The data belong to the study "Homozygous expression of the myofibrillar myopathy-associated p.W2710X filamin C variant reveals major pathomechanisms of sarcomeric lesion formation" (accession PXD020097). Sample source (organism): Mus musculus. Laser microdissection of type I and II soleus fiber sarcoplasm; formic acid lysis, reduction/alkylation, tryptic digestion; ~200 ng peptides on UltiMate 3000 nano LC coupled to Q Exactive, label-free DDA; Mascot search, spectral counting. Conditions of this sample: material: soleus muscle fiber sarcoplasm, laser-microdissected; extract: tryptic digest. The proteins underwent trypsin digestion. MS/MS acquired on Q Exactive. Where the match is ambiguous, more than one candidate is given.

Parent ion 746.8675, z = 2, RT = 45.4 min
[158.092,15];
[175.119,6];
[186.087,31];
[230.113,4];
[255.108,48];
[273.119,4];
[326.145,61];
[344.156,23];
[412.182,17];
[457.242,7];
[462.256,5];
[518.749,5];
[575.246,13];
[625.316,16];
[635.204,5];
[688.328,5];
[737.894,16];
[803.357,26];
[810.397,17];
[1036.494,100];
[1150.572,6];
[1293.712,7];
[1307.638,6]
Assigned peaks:
m/z 462.256: y4
m/z 625.316: y5
m/z 810.397: y7
m/z 1036.494: y9
m/z 518.749: y9++
m/z 1307.638: y12
m/z 186.087: b2
m/z 273.119: b3
m/z 344.156: b4
m/z 457.242: b5
m/z 255.108: b3-H2O
m/z 326.145: b4-H2O
m/z 158.092: a2
m/z 230.113: internal-ASA
m/z 412.182: internal-PEGQ
m/z 575.246: internal-PEGQY
m/z 688.328: internal-PEGQYI
Best hit: NASAIPEGQYIDSK
How sure: 0.99
Molecular formula: C64H101N17O24
Theoretical neutral mass: 1491.7205 Da
Backbone bonds with an ion: 7 of 13
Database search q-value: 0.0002
Measured neutral mass: 1491.720 Da
Cleavage: one end was not made by the enzyme
Residues whose order the peaks leave open: N1-A2, P6-E7, G8-Q9, I11-K14